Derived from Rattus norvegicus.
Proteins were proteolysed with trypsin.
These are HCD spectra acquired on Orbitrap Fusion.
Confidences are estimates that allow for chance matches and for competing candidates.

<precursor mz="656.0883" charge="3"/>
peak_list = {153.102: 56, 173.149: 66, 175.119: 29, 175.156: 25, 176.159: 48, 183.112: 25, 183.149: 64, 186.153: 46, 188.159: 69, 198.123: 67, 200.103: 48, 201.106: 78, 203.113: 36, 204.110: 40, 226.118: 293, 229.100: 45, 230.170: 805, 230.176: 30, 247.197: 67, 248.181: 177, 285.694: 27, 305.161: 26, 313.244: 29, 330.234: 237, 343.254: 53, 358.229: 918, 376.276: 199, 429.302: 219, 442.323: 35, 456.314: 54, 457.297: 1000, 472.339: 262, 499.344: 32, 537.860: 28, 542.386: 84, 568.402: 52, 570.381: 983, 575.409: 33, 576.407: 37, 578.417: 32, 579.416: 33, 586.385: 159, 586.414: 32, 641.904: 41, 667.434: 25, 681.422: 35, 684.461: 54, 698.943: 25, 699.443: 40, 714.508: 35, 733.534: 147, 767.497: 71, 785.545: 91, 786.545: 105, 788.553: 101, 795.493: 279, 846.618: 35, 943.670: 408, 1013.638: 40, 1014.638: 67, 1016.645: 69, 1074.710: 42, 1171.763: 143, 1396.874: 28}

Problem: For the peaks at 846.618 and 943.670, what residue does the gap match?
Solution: They sit 97.052 apart, and that matches proline (P) (residue mass 97.053).

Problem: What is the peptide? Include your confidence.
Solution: (tmt)-QVLPQPMPIK(tmt)K(tmt)
Match confidence: secure, 99%

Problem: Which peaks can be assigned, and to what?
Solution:
457.297	b2
570.381	b3
358.229	b1
230.170	whole tag
943.670	y4
226.118	internal PQ
795.493	b5
472.339	y4(2+)
330.234	a1
429.302	a2
376.276	y1
586.385	y6(2+)
733.534	y2
1171.763	y6
542.386	a3
201.106	internal PM-CO
767.497	a5
198.123	internal PQ-CO
568.402	internal PIK(tmt)
229.100	internal PM
1074.710	y5
641.904	y7-NH3(2+)
699.443	internal MPIK(tmt)
846.618	y3
537.860	y5(2+)
1396.874	y8
667.434	b4
698.943	y8(2+)

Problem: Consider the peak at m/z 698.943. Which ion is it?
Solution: At m/z 698.943 the ion is y8(2+), which denotes the last 8 residues (PQPMPIKK), charge 2+.